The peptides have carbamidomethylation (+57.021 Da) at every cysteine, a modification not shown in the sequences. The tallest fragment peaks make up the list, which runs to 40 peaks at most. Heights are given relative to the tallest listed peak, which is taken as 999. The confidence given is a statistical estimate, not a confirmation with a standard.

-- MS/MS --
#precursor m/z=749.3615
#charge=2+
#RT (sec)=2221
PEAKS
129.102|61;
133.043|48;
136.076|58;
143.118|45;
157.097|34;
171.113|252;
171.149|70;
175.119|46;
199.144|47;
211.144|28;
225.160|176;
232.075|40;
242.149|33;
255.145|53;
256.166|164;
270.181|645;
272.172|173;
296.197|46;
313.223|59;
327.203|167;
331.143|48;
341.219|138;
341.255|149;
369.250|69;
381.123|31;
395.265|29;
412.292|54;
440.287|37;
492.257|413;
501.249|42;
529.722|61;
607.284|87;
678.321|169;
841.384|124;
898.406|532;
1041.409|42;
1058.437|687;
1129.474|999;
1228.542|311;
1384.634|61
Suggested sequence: IGVVACGYADGYPR
Conf.: very strong, 99%
Other contenders: n/a
PTMs: only the fixed ones | Formula: C66H100N18O20S | Mass error: +0.2 ppm | Intensity explained: 91% | Protein match: Alanine racemase (alr, Q0K9V9) | Protein positions: 265-278 | Organism: Cupriavidus necator
Fragment assignments:
ion	m/z
y1 +R	175.12
y2 +P	272.17
y4 +GY	492.26
y5 +D	607.28
y6 +A	678.32
y7 +Y	841.38
y8 +G	898.41
y9 +C	1058.44
y9 2+	529.72
y10 +A	1129.47
y11 +V	1228.54
y13 +GV	1384.63
b2 +IG	171.11
b3 +V	270.18
b4 +V	369.25
b5 +A	440.29
y2-NH3	255.15
y9-NH3	1041.41
a2	143.12
a4	341.26
a5	412.29
internal GV-CO	129.10
internal GV	157.10
internal VV-CO	171.15
internal VV	199.14
internal AC	232.08
internal GVV	256.17
internal GVVA	327.20
internal VAC	331.14
internal CGY	381.12
immonium C(cam)	133.04
immonium Y	136.08

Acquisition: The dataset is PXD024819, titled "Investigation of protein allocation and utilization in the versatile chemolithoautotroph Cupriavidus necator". Biological source: Cupriavidus necator H16. Sample details: strain: H16 (DSM 428); genome: GCA_000009285.2; material: whole cells; setting: chemostat steady state; medium: minimal medium, ammonium limitation (fructose carbon source); dilution rate: 0.20 per hour. The peptides come from proteins digested with trypsin. Recorded with HCD fragmentation (instrument: Q Exactive HF).